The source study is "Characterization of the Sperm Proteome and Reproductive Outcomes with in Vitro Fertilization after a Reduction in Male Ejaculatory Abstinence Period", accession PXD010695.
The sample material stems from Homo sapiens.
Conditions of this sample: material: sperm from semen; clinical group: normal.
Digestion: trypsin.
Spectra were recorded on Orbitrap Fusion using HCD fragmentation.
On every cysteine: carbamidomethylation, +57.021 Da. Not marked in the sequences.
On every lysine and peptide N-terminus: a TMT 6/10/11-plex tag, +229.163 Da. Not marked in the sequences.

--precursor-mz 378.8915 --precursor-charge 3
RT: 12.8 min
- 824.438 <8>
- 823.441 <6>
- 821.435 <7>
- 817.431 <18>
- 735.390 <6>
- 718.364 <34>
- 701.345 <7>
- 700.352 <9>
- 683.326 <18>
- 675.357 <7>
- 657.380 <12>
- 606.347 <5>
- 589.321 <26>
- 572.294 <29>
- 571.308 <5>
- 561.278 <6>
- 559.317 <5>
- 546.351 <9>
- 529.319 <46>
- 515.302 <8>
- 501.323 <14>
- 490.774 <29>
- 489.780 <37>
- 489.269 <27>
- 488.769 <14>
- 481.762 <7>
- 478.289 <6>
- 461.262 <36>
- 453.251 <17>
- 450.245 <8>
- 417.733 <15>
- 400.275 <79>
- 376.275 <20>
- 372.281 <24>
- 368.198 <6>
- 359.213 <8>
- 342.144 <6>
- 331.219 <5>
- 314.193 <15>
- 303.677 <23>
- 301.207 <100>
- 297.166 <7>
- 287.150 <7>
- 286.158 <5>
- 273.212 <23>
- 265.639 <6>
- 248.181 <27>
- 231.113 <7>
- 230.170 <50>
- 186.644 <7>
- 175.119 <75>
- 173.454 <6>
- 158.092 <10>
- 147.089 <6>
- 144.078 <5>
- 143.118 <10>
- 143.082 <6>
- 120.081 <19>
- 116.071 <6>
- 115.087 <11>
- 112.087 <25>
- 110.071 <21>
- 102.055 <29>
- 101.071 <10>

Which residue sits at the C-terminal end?
R (arginine).

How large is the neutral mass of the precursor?
Using (m/z − 1.00728) × 3, the mass is 1133.653 Da.

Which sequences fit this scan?
AVEQFRR [0.99]

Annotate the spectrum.
175.12: y1, 331.22: y2, 478.29: y3, 606.35: y4, 303.68: y4++, 735.39: y5, 368.20: y5++, 417.73: y6++, 301.21: b1, 400.28: b2, 529.32: b3, 657.38: b4, 158.09: y1-NH3, 314.19: y2-NH3, 461.26: y3-NH3, 589.32: y4-NH3, 718.36: y5-NH3, 817.43: y6-NH3, 273.21: a1, 372.28: a2, 501.32: a3, 561.28: int(EQFR), 101.07: immonium Q, 102.06: immonium E, 112.09: immonium R-NH3, 120.08: immonium F, 230.17: intact tag